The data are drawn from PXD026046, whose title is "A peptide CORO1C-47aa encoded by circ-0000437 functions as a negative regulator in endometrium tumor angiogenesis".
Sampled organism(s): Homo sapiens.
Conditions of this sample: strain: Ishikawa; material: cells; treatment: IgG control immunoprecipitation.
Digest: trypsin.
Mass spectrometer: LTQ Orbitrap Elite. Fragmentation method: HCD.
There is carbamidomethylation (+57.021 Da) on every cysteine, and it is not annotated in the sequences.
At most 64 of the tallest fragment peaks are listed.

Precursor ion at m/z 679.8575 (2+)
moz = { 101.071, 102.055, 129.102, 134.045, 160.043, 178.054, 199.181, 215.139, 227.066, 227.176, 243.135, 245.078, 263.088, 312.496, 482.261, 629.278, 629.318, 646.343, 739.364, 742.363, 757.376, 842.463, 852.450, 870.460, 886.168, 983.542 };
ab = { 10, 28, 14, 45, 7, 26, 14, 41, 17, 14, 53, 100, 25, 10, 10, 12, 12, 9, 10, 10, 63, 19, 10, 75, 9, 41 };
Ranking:
#1 KLEEEQIILED (confident, 99%)
Elemental formula: C59H99N13O23 | Calculated monoisotopic mass: 1357.6977 Da | Mass error: +2.0 ppm | Share of listed intensity explained: 83% | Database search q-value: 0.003 | Organism: Homo sapiens | Measured neutral mass: 1357.700 Da | Cleavage: one end was not made by the enzyme | Order taken from the database: K1-E5
Ion assignments: 101.071 Q immonium | 102.055 E immonium | 134.045 y1 | 199.181 int. II-28 | 215.139 int. LE-28 | 227.176 int. II | 243.135 int. LE | 245.078 y2-18 | 263.088 y2 | 482.261 b4-18 | 629.318 b5 | 739.364 b6-18 | 757.376 b6 | 842.463 a7 | 852.450 b7-18 | 870.460 b7 | 983.542 b8